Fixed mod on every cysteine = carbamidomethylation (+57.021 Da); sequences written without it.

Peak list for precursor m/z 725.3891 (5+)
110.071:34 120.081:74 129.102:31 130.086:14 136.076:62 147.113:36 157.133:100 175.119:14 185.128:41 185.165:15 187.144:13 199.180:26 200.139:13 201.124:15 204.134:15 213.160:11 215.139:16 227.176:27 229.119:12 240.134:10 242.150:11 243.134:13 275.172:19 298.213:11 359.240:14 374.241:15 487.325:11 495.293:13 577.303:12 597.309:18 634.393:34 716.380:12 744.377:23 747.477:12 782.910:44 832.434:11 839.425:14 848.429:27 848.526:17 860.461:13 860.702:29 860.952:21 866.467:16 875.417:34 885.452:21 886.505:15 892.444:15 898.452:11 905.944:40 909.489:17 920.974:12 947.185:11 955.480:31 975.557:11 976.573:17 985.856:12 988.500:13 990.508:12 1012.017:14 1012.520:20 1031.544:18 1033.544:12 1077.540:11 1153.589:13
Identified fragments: 147.113 is y1; 275.172 is y3; 374.241 is y4; 487.325 is y5; 634.393 is y6; 747.477 is y7; 848.526 is y8; 1033.544 is y19++; 947.185 is y26+++; 185.128 is b2; 298.213 is b3; 129.102 is y1-H2O; 130.086 is y1-NH3; 200.139 is y2-H2O; 201.124 is y2-NH3; 157.133 is a2; 110.071 is immonium H; 120.081 is immonium F; 136.076 is immonium Y
Sequence: AIIAYHDPVILDHVEASREESSTLQTLFLVGAK (0.90)
Mods: none | Molecular formula: C163H260N42O51 | Calculated monoisotopic mass: 3621.9043 Da | Cleavages seen: 11 of 32 | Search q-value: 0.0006 | Source protein: AMP-binding protein (GQ588_08045, A0A857DJP8) | Residues: 137-169 | Species: Dehalobacter restrictus | Precursor neutral mass: 3621.909 Da

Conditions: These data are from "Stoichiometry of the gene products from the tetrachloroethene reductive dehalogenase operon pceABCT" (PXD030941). The sample originates from Dehalobacter restrictus. Proteins were digested with trypsin. Spectra were acquired by HCD fragmentation; the instrument was Orbitrap Exploris 480.